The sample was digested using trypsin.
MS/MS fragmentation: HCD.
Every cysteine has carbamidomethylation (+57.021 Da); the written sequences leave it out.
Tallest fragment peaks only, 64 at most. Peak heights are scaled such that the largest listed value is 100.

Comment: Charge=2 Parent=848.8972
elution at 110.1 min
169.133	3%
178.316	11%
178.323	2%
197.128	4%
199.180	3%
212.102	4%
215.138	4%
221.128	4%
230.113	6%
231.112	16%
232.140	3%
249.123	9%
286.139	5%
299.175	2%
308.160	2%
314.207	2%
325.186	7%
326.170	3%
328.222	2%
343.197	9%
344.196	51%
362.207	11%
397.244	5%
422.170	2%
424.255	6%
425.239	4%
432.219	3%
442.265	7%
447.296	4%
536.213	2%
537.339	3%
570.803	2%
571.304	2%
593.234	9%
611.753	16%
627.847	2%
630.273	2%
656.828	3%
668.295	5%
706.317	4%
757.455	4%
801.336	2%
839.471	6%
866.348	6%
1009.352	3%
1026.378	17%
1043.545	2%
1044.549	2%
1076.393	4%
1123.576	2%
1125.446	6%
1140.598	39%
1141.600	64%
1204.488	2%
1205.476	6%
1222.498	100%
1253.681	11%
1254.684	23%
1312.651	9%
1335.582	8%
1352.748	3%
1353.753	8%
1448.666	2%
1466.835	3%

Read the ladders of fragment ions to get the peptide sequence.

From precursor m/z 848.8972 and charge 2+, the neutral mass comes to 1695.780 Da.

y ladder from the C-terminus, baseline water + proton = 19.018:
y? 422.170: +403.152 = a gap, not read here
y? 536.213: +114.043 = N
y? 593.234: +57.021 = G
y? 706.317: +113.083 = L/I
y? 866.348: +160.031 = C(+57.02)
y? 1026.378: +160.030 = C(+57.02)
y? 1125.446: +99.068 = V
y? 1222.498: +97.052 = P
y? 1335.582: +113.084 = L/I
y? 1448.666: +113.084 = L/I
Taking the last y ion from MH+ leaves 248.12 = perhaps F + T (order unknown)

b ions in order from the N-terminus, measured from a proton (1.007):
b2 249.123: +248.116 = perhaps F + T (order unknown)
b3 362.207: +113.084 = L/I

Putting the steps together: <gap 248.116>LLPVCCLGN<gap 403.152>. This is not a full sequence. L stands for leucine or isoleucine, which have the same mass.

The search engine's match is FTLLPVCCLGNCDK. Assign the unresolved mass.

248.116 = FT (calculated 248.116)
403.152 = C(+57.02)DK (calculated 403.153)
Peptide mass: 1695.778 Da (calculated).

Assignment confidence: 0.99
Matched peaks: 1222.498 (y10), 344.196 (b3-H2O), 1026.378 (y8), 231.112 (b2-H2O), 611.753 (y10^2+), 362.207 (b3), 249.123 (b2), 593.234 (y5), 1335.582 (y11), 1125.446 (y9), 866.348 (y7), 1205.476 (y10-NH3), 668.295 (y11^2+), 215.138 (internal TL), 706.317 (y6), 221.128 (a2), 197.128 (internal PV), 169.133 (internal PV-CO), 1009.352 (y8-NH3), 536.213 (y4), 1448.666 (y12), 422.170 (y3), 1204.488 (y10-H2O), 328.222 (internal TLL), 630.273 (internal PVCCL)